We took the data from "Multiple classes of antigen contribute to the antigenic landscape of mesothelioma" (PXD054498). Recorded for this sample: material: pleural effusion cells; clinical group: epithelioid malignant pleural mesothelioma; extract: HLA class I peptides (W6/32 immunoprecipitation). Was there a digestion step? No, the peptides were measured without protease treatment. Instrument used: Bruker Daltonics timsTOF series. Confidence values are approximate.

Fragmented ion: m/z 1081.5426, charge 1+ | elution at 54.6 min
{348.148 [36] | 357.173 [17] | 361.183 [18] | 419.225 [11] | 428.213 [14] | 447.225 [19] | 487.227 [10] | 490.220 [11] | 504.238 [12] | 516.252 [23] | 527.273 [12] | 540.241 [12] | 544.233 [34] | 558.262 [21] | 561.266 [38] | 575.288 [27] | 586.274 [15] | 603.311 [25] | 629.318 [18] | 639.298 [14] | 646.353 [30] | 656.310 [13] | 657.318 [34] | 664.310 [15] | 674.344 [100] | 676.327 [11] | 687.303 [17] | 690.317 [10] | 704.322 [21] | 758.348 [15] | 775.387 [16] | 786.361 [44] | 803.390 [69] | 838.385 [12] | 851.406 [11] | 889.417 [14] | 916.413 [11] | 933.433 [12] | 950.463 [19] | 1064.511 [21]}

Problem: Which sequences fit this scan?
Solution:
1. AEFVNLEFL (confident, 99%)

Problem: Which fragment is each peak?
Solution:
m/z 348.148: b3
m/z 357.173: int(NLE)
m/z 361.183: int(FVN)
m/z 419.225: a4
m/z 447.225: b4
m/z 504.238: int(NLEF)
m/z 544.233: b5-NH3
m/z 561.266: b5
m/z 646.353: a6
m/z 657.318: b6-NH3
m/z 674.344: b6
m/z 775.387: a7
m/z 786.361: b7-NH3
m/z 803.390: b7
m/z 933.433: b8-NH3
m/z 950.463: b8
m/z 1064.511: precursor-NH3

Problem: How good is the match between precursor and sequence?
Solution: Theoretical m/z 1081.5564; mass error -12.8 ppm.